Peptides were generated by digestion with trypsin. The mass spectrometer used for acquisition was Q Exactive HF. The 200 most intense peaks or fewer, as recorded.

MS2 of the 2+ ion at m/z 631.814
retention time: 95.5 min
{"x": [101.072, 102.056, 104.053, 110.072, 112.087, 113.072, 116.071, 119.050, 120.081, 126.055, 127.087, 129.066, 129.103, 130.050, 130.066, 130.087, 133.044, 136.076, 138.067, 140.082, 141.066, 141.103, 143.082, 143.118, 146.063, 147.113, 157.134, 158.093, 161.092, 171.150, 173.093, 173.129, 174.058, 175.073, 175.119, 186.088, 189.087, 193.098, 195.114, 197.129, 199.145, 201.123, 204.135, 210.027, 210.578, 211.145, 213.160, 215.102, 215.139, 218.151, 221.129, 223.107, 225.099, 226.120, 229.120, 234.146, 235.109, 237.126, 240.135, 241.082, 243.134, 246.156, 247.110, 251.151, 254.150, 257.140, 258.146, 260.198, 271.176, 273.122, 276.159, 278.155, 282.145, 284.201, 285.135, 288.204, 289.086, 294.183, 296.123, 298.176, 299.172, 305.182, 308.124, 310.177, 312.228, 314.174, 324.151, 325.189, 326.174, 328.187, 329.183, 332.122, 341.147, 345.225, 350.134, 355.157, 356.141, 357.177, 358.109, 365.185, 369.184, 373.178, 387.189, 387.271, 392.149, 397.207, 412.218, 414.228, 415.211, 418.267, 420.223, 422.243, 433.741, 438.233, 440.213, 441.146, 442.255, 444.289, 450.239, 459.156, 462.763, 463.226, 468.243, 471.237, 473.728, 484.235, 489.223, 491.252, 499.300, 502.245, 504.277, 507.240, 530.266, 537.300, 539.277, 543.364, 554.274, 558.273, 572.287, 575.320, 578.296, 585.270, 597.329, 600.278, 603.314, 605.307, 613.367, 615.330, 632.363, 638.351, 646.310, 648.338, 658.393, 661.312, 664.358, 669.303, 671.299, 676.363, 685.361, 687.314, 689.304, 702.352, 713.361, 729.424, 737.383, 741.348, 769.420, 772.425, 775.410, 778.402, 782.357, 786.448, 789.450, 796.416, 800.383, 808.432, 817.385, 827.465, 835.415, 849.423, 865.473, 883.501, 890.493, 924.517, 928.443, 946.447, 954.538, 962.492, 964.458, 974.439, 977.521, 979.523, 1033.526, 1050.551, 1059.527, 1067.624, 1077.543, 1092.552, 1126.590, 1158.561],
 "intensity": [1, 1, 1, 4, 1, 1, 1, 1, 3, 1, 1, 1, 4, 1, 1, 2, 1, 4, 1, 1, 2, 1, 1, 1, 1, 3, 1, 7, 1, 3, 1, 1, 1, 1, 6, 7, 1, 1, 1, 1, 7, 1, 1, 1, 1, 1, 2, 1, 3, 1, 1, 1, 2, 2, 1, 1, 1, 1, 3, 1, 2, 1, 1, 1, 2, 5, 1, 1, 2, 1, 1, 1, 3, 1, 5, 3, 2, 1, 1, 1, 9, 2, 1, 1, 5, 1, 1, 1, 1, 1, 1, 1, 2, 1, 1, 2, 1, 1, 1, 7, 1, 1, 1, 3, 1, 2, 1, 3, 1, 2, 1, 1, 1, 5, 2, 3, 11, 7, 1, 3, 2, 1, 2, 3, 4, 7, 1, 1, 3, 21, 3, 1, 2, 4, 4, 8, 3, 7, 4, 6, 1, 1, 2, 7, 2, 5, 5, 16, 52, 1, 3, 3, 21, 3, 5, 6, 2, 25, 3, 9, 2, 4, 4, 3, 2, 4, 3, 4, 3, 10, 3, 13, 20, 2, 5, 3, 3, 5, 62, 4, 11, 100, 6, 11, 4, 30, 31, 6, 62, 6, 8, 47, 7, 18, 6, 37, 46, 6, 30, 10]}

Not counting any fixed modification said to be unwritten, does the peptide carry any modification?
No.

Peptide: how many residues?
The peptide is 11 residues long.

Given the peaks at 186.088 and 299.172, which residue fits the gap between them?
The spacing of 113.084 matches leucine or isoleucine (L/I), whose residue mass is 113.084.

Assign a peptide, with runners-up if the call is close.
NALEGYLHSMK, 99%

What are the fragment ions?
y(1) (147.113), y(2) (278.155), y(3) (365.185), y(4) (502.245), y(5) (615.330), y(7) (835.415), y(8) (964.458), y(9) (1077.543), y(9)++ (539.277), b(2) (186.088), b(3) (299.172), y(1)-H2O (129.103), y(1)-NH3 (130.087), y(4)-H2O (484.235), y(8)-H2O (946.447), y(8)-H2O++ (473.728), y(9)-H2O (1059.527), y(9)-H2O++ (530.266), b(3)-NH3 (282.145), a(2) (158.093), a(3) (271.176), int ALE (314.174), int EGY-H2O (332.122), int EGY (350.134), int HSM (356.141), int GYLH (471.237), immonium E (102.056), immonium M (104.053), immonium H (110.072), immonium Y (136.076)

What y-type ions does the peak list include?
y1, y2, y3, y4, y5, y7, y8 and y9.

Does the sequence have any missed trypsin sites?
No site was missed.